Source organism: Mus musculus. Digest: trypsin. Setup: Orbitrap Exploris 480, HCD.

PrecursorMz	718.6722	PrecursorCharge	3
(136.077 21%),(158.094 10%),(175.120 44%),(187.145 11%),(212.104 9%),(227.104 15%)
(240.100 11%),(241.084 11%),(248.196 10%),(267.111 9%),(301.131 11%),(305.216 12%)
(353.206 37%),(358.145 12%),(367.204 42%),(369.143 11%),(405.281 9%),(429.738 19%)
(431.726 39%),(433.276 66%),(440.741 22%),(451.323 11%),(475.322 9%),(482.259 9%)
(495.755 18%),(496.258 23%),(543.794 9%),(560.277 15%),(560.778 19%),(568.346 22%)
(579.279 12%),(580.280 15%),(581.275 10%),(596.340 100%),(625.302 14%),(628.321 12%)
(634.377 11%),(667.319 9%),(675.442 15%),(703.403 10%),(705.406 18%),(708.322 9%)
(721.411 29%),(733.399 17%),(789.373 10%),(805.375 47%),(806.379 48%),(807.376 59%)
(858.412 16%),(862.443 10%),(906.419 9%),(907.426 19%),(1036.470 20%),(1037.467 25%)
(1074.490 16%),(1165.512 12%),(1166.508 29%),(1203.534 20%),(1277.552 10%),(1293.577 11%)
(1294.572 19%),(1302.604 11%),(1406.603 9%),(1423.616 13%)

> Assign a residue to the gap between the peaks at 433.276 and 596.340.
That is a gap of 163.064, so it matches tyrosine (Y) (residue mass 163.063).

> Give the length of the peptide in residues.
Residue count: 15.

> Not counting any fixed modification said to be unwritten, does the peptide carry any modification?
Yes, it carries a TMTpro tag on the N-terminus.

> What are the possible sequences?
(tmtpro)-QYHEQEETPEMMAAR
Probability: 0.99

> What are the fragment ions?
175.12: y1
579.28: y5
708.32: y6
805.38: y7
906.42: y8
433.28: b1
596.34: b2
733.40: b3
367.20: b3^2
862.44: b4
431.73: b4^2
495.76: b5^2
560.28: b6^2
158.09: y1-17
405.28: a1
568.35: a2
705.41: a3
227.10: internal PE
267.11: internal HE
301.13: internal YH
358.15: internal PEM
136.08: Imm-Y
305.22: tag ion
560.78: b6^2 13C
806.38: y7 13C

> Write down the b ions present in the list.
b1, b2, b3, b4, b5 and b6.

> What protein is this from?
Epidermal growth factor receptor kinase substrate 8 (Eps8, Q08509), residues 251 to 265.

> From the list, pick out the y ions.
y1, y5, y6, y7 and y8.